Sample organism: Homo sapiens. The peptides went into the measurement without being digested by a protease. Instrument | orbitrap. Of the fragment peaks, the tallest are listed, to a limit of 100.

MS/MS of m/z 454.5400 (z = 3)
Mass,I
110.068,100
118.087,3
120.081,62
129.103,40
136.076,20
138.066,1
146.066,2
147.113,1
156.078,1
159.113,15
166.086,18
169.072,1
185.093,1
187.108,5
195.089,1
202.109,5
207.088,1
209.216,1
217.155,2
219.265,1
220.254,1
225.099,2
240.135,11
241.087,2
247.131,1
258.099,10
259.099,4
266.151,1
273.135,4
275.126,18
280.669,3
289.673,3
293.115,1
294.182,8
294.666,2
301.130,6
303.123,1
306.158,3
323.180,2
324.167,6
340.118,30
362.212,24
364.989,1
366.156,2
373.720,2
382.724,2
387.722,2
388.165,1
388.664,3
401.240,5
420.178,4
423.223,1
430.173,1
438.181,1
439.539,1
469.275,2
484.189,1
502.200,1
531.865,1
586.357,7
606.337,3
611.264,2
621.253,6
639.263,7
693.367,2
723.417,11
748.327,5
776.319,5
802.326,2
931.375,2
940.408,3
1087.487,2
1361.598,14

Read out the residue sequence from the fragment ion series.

With a charge of 3+, the precursor at m/z 454.5400 amounts to 1360.598 Da as a neutral molecule.

y ions: C-terminus first, starting mass water plus a proton (19.018):
y1 166.086: +147.068 = F
y2 294.182: +128.096 = K
y3 423.223: +129.041 = E
y ion 1087.487: +664.264 = an open gap
Last y ion to whole peptide (MH+): 274.12 = a gap consistent with H + H

Starting from a proton (1.007), the b series reads from the N-terminus:
b2 275.126: +274.119 = a gap consistent with H + H
b ion 639.263: +364.137 = an open gap
b ion 776.319: +137.056 = H

Across the two ladders, b 776.319 to the complement of y 423.223: 163.07 = Y

Putting the steps together: [gap 274.119][gap 364.137]HYEKF. This is not a full sequence.

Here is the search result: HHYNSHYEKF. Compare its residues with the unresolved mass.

274.119 = HH (calculated 274.118)
364.137 = YNS (calculated 364.138)
Whole peptide: calculated 1360.595 Da, measured 1360.598.

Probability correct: 99%
What each peak is: imm(F) 120.081; imm(Y) 136.076; b2²⁺ 138.066; y1 166.086; a2 247.131; b2 275.126; y2 294.182; b6²⁺ 388.664; b3-H2O 420.178; y3 423.223; int HYE 430.173; b5-H2O 621.253; b5 639.263; a6 748.327; b6 776.319; y8 1087.487; precursor 1361.598
Likely co-fragmented peptide: SVHGKPSVV, charge 2, m/z 455.26; its peaks: y1 118.087; b2 187.108; y2 217.155; b3 324.167; y4 401.240; y6 586.357; b6 606.337; b7 693.367; y7 723.417